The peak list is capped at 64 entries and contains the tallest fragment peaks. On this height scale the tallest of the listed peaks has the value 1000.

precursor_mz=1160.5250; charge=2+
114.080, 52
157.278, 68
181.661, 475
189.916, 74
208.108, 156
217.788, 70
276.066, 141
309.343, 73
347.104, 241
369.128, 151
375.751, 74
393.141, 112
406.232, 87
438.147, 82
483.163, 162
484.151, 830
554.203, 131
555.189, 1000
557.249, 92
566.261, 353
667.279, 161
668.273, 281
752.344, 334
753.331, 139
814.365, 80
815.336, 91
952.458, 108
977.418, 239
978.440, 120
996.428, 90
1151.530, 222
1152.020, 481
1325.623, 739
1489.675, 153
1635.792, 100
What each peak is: 406.232 is y4; 566.261 is y5; 752.344 is y6; 952.458 is y8; 1325.623 is y11; 208.108 is b2-H2O; 483.163 is b4-H2O; 484.151 is b4-NH3; 554.203 is b5-H2O; 555.189 is b5-NH3; 668.273 is b6-NH3; 815.336 is b7-NH3; 977.418 is b8-H2O; 1151.530 is precursor-H2O++; 1152.020 is precursor-NH3++; 276.066 is C(cam)D internal; 347.104 is C(cam)DA internal
Plausible peptides:
- QPC(cam)DALFYPEFSLWC(cam)GTTK (prob. 0.90)
Modifications: carbamidomethylation on C3 and carbamidomethylation on C15
Monoisotopic mass: 2319.0340 Da
Precursor error: +0.6 ppm
Protein match: [Acyl-carrier-protein] phosphodiesterase PptH (pptH, I6YEE1)
Position in protein: 211-229
Organism: Mycobacterium tuberculosis

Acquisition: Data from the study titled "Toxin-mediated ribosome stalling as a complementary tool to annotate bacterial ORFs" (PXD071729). Organism(s): Mycobacterium tuberculosis H37Rv. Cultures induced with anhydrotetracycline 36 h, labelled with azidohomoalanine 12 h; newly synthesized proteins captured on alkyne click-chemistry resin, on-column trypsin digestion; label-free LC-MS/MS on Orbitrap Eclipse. Protein cleavage by trypsin. The instrument in this experiment was Orbitrap Eclipse.